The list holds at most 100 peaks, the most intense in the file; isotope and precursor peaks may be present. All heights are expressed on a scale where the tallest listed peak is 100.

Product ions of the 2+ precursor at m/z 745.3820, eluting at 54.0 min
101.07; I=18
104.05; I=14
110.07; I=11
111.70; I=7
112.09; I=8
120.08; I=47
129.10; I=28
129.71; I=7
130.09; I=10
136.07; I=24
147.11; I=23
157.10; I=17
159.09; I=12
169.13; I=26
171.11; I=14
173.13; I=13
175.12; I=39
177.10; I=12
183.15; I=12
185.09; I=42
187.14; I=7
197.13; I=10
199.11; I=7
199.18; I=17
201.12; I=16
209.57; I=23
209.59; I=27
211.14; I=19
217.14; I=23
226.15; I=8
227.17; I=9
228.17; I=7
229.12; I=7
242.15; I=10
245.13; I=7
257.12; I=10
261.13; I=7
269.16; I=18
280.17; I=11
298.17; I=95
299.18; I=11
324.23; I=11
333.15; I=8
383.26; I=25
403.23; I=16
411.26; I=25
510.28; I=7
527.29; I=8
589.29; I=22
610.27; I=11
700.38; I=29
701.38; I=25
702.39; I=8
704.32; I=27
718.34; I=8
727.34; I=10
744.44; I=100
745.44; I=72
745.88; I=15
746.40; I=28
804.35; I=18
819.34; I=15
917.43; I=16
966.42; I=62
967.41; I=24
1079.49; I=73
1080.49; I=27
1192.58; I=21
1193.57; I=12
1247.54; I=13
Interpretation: SPLIIFDDADLDR
Probability correct: 99%
Other possibilities: none found
Error: +2.3 ppm
Explained intensity: 45%
Cleavages seen: 9 of 12
Residues whose order the peaks leave open: S1-P2, A9-D10, L11-D12
Fragment assignments: 112.09 -> immonium R-NH3 | 120.08 -> immonium F | 157.10 -> a2+ | 175.12 -> y1+ | 183.15 -> internal PL-CO | 185.09 -> b2+ | 199.18 -> internal LI-CO | 211.14 -> internal PL | 227.17 -> internal LI | 280.17 -> b3-H2O+ | 298.17 -> b3+ | 299.18 -> b3+ M+1 | 324.23 -> internal PLI | 383.26 -> a4+ | 403.23 -> y3+ | 411.26 -> b4+ | 589.29 -> y5+ | 704.32 -> y6+ | 819.34 -> y7+ | 966.42 -> y8+ | 1079.49 -> y9+ | 1080.49 -> y9+ M+1 | 1192.58 -> y10+ | 1193.57 -> y10+ M+1

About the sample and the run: Peptides were generated by digestion with trypsin. Data were collected on Q Exactive HF.